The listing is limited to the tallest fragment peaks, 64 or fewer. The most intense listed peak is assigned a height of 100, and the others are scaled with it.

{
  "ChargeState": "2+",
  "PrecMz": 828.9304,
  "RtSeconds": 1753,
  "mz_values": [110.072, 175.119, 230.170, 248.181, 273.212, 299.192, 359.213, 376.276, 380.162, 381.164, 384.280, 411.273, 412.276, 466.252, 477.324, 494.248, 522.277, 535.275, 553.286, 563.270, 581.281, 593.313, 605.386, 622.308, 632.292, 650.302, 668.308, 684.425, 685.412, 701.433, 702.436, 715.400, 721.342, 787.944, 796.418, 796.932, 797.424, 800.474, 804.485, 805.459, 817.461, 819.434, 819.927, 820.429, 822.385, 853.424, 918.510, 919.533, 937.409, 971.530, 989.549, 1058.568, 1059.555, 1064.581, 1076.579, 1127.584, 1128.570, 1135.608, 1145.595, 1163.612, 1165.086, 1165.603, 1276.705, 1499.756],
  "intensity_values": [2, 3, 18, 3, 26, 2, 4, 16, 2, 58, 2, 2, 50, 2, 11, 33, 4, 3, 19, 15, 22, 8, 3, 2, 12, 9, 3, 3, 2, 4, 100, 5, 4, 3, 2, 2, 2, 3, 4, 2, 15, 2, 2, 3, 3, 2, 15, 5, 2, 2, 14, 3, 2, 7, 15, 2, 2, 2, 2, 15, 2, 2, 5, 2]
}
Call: (+229.16)-C(+47.98)LSSATDPQTK(+229.16) (0.90)
Chemical formula: C62[13C]8H119N15[15N]2O26S
Calculated monoisotopic mass: 1655.8442 Da
Precursor mass error: +1.2 ppm
Explained intensity: 70%
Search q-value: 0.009
Protein: Protein transport protein Sec31A (Sec31a, Q9Z2Q1)
Protein's organism: Rattus norvegicus
Observed mass: 1655.846 Da
Order not fixed by the main ion series: none
Marked peaks: y1 +K(+229.16) at 376.276; y2 +T at 477.324; y3 +Q at 605.386; y4 +P at 702.436; y5 +D at 817.461; y6 +T at 918.510; y7 +A at 989.549; y8 +S at 1076.579; y9 +S at 1163.612; y10 +L at 1276.705; b1 +(+229.16)-C(+47.98) at 381.164; b2 +L at 494.248; b3 +S at 581.281; b4 +S at 668.308; y4-H2O at 684.425; y4-NH3 at 685.412; y7-H2O at 971.530; y8-H2O at 1058.568; y8-NH3 at 1059.555; y9-H2O at 1145.595; b3-H2O at 563.270; b4-H2O at 650.302; b5-H2O at 721.342; b6-H2O at 822.385; b7-H2O at 937.409; a2 at 466.252; a3 at 553.286; precursor-H2O^2+ at 819.927; whole tag at 230.170; precursor-H2O^2+ iso1 at 820.429

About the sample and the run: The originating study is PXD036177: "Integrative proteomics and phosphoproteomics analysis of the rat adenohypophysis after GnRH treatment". Sampled organism(s): Rattus norvegicus. Experimental condition: material: adenohypophysis; multiplexed conditions: negative control and GnRH (gonadorelin) treated. The proteins had been digested by trypsin. For these measurements the instrument was Q Exactive HF and fragmentation was done by HCD.